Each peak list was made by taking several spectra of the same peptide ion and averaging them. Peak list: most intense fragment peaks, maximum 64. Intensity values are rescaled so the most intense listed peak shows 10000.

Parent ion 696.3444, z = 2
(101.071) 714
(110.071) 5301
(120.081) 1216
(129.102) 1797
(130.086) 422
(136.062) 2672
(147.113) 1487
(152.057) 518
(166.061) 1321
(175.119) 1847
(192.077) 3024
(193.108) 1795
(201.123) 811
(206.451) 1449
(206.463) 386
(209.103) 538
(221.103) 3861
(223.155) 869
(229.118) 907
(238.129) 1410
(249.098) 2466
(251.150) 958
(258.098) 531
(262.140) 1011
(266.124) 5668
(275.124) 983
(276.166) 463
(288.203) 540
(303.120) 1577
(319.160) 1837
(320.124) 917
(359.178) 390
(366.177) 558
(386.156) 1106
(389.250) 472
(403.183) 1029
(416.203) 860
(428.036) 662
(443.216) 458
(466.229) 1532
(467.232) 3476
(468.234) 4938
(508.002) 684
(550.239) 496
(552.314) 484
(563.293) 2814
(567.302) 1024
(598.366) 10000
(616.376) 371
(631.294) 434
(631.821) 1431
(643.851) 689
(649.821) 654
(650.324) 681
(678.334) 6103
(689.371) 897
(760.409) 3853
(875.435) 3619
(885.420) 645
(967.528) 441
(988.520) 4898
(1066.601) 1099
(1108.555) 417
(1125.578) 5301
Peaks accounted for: 110.071 immonium H | 175.119 y1 | 249.098 b2-H2O | 276.166 y2 | 366.177 internal-HLD | 386.156 b3-H2O | 389.250 y3 | 552.314 y4 | 563.293 y9 2+ | 631.821 y10 2+ | 689.371 y5 | 760.409 y6 | 875.435 y7 | 988.520 y8 | 1108.555 y9-NH3 | 1125.578 y9
Rank 1: (+58.01)-AHHLDAHYITR (99%)
Calculated monoisotopic mass: 1390.6742 Da
Taxon: Escherichia coli
Order not fixed by the main ion series: none

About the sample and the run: Material from Escherichia coli was analysed. Ions fragmented via HCD.